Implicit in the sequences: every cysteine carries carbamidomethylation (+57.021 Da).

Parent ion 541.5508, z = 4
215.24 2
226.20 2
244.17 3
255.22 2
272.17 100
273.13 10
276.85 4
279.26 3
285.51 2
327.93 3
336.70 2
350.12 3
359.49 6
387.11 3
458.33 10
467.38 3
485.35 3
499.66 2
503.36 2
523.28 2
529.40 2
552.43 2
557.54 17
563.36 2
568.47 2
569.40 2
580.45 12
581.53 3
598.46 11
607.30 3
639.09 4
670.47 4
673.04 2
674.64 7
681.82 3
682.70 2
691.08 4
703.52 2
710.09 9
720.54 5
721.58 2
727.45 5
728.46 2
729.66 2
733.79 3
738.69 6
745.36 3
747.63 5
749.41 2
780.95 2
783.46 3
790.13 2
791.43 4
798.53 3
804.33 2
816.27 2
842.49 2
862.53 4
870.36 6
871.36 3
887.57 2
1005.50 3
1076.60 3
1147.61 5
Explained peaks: a2 at 215.24, y2 at 272.17, y4 at 458.33, b4-H2O at 467.38, b4 at 485.35, y10²⁺ or y5 at 557.54, b5-H2O at 580.45, b5-H2O isotope at 581.53, b5 at 598.46, y6 at 670.47, y12²⁺ at 674.64, b12²⁺ at 691.08, y13²⁺ at 710.09, b6-H2O at 727.45, b6-H2O isotope at 728.46, b6 at 745.36, b13²⁺ at 747.63, b7-H2O at 798.53, b10-H2O at 1147.61
Proposed peptide: ELKNIFAAYDKSLLVADPR, 0.99
Error: +0.2 ppm | Cleavages seen: 8 of 18 | Source protein: Small ribosomal subunit protein uS9 (rps-16, Q22054) | Species: Caenorhabditis elegans | Order not shown by the fragments: E1-N4, A8-S12, L14-V15, A16-D17, P18-R19

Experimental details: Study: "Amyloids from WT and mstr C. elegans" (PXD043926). Sample organism: Caenorhabditis elegans. Conditions of this sample: strain: N2; genotype: wild type; material: whole worms; time: young adult; extract: amyloid enrichment (water-recovered, NaCl-precipitated insoluble fraction). Proteolysis was carried out with trypsin. MS instrument: Orbitrap Fusion Lumos | fragmentation: HCD. Expect fragment mass errors of up to 0.5 m/z.